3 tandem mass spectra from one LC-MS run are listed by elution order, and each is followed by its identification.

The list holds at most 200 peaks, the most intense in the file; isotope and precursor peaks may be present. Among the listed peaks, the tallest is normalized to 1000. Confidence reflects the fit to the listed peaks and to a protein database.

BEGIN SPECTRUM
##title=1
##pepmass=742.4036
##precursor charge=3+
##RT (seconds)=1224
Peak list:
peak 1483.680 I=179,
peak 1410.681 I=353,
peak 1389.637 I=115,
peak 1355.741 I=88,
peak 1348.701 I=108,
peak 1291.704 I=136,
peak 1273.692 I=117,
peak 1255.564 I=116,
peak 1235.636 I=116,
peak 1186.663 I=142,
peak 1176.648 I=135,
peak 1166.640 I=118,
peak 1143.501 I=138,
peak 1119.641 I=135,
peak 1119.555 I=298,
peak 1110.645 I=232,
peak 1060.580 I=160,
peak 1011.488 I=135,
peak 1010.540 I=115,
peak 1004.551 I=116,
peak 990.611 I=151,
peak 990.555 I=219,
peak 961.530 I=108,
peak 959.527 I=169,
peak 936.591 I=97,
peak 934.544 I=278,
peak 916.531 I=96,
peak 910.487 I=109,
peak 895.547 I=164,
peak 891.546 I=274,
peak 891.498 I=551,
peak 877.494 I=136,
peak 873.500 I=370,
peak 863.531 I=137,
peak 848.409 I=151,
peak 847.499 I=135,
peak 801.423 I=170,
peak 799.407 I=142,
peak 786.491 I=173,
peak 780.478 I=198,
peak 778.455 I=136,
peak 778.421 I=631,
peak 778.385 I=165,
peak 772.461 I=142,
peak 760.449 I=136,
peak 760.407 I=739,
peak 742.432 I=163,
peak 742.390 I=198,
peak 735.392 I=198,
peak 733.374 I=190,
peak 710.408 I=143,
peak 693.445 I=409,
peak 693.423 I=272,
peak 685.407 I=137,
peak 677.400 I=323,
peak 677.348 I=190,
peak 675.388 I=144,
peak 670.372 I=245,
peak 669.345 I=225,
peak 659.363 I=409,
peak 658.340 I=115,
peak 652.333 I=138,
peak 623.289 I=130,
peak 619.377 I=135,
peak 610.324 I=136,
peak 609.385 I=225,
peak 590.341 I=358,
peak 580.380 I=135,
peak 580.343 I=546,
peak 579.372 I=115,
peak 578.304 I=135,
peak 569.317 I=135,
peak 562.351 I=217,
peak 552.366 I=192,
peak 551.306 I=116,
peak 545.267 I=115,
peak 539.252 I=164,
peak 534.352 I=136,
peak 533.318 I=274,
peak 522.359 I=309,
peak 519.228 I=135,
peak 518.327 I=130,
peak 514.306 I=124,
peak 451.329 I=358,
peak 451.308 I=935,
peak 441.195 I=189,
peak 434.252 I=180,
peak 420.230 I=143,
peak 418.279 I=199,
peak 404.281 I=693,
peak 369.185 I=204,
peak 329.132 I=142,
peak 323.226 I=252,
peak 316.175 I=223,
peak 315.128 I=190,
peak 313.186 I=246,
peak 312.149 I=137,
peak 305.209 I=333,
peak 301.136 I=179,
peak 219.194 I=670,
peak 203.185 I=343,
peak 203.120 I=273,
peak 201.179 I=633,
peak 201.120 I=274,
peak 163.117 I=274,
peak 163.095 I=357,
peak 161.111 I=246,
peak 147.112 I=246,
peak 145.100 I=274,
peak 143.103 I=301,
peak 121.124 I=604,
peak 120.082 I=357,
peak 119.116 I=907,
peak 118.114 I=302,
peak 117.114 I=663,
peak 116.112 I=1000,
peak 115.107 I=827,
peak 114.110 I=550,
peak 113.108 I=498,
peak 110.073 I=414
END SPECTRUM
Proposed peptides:
- [iTRAQ8plex]-VEGSTLVEGDGPSLEK[iTRAQ8plex] - near certain
Precursor mass error: -7.1 ppm; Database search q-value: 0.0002; Source protein: SAP domain-containing protein (Ahy_B03g063458, A0A444ZXE2); Position in protein: 411-426; Measured neutral mass: 2224.189 Da
Annotation:
ion	m/z
y1	451.308
y3	693.445
y4	780.478
y6	934.544
y9	1235.636
b1	404.281
b2	533.318
b3	590.341
b5	778.421
b6	891.498
b7	990.555
b8	1119.641
b9	1176.648
b11	1348.701
y6-H2O	916.531
b4-H2O	659.363
b5-H2O	760.407
b6-H2O	873.500
a3	562.351
tag ion	305.209
reporter	113.108
reporter	114.110
reporter	115.107
reporter	116.112
reporter	117.114
reporter	118.114
reporter	119.116

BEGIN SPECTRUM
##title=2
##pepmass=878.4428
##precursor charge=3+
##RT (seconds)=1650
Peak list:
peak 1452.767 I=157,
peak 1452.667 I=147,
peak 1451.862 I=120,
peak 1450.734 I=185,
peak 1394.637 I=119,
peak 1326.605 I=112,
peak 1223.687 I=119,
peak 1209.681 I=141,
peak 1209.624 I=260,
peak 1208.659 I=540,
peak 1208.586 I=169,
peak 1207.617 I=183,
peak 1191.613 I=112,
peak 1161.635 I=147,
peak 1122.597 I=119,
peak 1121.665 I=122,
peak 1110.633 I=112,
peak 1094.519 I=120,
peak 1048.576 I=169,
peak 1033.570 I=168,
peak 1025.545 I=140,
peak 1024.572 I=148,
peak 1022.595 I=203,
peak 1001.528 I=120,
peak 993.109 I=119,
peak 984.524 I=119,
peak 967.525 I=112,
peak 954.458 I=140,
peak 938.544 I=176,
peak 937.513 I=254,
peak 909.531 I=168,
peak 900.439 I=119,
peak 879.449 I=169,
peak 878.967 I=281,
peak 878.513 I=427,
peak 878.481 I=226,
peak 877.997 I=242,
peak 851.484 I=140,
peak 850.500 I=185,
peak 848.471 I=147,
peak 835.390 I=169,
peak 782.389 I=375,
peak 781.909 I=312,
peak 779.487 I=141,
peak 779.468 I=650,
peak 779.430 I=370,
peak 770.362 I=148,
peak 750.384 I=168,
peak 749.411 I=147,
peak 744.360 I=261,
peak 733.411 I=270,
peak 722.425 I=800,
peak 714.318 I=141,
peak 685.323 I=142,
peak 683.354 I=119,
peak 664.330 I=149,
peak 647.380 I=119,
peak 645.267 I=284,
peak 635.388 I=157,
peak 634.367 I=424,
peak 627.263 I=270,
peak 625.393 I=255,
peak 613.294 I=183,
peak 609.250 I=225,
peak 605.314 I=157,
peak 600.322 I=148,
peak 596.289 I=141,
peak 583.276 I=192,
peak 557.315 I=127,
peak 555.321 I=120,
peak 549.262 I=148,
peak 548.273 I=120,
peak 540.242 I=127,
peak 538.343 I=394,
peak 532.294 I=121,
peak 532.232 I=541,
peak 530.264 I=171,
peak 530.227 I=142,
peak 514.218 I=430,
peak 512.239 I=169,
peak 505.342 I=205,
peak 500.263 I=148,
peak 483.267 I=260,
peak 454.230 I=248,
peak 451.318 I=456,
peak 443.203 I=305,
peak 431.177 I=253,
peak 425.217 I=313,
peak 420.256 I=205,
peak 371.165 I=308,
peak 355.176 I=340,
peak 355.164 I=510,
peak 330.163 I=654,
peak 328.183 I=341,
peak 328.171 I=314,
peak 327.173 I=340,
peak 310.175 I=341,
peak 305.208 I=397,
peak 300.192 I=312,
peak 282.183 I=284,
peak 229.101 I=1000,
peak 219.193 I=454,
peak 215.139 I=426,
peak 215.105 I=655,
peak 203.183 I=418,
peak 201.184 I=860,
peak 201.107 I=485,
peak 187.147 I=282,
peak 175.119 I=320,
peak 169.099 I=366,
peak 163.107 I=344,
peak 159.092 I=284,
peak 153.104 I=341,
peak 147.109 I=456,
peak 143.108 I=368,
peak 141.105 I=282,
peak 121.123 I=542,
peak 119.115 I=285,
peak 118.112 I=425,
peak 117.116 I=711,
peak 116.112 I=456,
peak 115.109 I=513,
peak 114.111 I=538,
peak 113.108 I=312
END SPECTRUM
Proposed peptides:
- [Acetyl]-ATLDSDVPMVPAGEPSSSAGPSSK[iTRAQ8plex] - near certain
Precursor mass error: +8.4 ppm; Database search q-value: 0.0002; Measured neutral mass: 2632.307 Da
Annotation:
ion	m/z
y1	451.318
y2	538.343
y3	625.393
y4	722.425
y5	779.468
y6	850.500
y7	937.513
y8	1024.572
y10	1208.659
y14++	781.909
b2	215.105
b3	328.183
b6	645.267
b7	744.360
y10-NH3	1191.613
b3-H2O	310.175
b5-H2O	512.239
b6-H2O	627.263
a3	300.192
VPM internal	328.171
PAGE internal	355.164
LDSD internal	431.177
DVPM internal	443.203
reporter	113.108
reporter	114.111
reporter	115.109
reporter	116.112
reporter	117.116
reporter	118.112
reporter	119.115

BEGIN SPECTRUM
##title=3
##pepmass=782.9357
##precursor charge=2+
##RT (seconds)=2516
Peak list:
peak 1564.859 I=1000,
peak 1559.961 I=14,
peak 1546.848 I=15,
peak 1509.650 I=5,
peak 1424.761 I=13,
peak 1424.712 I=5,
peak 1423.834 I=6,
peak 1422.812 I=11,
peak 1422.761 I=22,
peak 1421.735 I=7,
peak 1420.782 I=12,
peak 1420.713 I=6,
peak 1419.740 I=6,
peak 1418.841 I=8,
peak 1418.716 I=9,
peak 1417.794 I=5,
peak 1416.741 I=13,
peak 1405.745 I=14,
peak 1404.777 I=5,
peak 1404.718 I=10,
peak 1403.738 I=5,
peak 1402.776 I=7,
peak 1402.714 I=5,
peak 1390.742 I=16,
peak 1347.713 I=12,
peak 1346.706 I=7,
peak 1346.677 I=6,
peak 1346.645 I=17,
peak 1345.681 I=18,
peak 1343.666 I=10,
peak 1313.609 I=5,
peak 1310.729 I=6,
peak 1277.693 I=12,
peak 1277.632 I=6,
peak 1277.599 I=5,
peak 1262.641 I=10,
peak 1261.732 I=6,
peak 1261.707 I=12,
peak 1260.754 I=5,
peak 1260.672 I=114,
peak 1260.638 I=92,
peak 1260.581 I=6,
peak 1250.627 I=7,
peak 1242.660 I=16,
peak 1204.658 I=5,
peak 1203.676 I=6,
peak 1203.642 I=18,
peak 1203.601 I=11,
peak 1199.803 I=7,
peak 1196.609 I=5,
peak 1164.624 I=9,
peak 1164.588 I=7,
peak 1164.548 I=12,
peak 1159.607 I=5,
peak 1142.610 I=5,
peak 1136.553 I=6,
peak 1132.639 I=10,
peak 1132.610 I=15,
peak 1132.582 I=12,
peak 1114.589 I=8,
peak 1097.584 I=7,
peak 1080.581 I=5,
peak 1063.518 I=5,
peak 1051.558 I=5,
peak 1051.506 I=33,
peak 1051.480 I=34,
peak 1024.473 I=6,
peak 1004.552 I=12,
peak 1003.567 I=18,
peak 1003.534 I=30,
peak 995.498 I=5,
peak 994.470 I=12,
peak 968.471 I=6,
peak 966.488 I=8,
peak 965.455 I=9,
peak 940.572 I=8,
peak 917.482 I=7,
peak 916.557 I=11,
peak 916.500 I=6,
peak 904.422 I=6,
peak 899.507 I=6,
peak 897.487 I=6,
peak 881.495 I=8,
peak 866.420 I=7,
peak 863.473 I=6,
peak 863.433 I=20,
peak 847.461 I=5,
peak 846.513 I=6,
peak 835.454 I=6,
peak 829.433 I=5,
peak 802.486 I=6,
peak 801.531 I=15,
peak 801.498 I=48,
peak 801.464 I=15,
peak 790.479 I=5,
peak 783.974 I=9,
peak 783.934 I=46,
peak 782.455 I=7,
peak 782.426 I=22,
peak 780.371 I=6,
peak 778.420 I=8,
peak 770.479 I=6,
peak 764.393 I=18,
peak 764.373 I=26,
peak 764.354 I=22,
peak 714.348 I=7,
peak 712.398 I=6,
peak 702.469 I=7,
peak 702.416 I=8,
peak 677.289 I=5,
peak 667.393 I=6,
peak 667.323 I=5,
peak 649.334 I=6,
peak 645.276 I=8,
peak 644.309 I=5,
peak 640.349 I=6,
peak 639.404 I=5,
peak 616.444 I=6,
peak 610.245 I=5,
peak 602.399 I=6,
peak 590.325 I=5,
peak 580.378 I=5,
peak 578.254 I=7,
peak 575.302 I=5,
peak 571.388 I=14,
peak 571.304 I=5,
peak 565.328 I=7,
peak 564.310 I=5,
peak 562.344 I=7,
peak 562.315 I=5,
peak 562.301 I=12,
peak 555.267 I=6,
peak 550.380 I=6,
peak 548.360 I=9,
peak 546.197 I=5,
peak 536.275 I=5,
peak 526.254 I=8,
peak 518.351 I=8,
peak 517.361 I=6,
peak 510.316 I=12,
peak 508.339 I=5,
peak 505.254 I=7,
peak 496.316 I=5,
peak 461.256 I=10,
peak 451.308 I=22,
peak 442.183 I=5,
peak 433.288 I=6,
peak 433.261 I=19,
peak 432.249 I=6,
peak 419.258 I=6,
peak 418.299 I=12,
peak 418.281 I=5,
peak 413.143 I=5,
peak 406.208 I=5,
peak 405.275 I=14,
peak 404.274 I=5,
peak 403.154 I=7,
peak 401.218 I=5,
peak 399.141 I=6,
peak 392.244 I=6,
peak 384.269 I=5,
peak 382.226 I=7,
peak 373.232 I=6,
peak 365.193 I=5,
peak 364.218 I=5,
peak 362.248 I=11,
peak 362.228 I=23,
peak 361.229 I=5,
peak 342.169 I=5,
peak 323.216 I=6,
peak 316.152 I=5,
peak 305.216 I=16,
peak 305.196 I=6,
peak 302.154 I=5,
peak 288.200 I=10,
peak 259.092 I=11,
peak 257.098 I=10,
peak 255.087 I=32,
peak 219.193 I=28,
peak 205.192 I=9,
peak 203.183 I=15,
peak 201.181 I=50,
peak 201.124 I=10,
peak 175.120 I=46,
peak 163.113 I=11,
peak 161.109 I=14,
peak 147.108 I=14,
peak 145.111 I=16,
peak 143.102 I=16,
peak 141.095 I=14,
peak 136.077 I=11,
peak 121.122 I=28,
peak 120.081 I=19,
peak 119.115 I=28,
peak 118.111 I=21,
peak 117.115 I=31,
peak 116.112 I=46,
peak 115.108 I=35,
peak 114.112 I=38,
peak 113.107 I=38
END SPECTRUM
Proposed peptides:
- [iTRAQ8plex]-GAESDVMGLLLR - very likely
Precursor mass error: -1.8 ppm; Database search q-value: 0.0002; Source protein: ATP-dependent Clp protease proteolytic subunit (Ahy_Scaffold1g107334, A0A444WVF1); Position in protein: 93-104; Measured neutral mass: 1563.857 Da
Annotation:
ion	m/z
y1	175.120
y2	288.200
y5	571.388
y7	801.498
y9	1003.567
y10	1132.610
y11	1203.642
b1	362.228
b3	562.315
b4	649.334
b5	764.373
b6	863.433
b7	994.470
b8	1051.506
b9	1164.588
b10	1277.693
b11	1390.742
y8-NH3	899.507
y10-H2O	1114.589
a2	405.275
a7	966.488
prec	1564.859
reporter	113.107
reporter	114.112
reporter	115.108
reporter	116.112
reporter	117.115
reporter	118.111
reporter	119.115
reporter	121.122

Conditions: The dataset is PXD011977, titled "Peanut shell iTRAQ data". The sample is from Arachis hypogaea. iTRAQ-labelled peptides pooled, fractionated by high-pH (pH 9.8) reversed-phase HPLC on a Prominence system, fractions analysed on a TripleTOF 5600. Protein cleavage by trypsin. The measurements were made on TripleTOF 5600.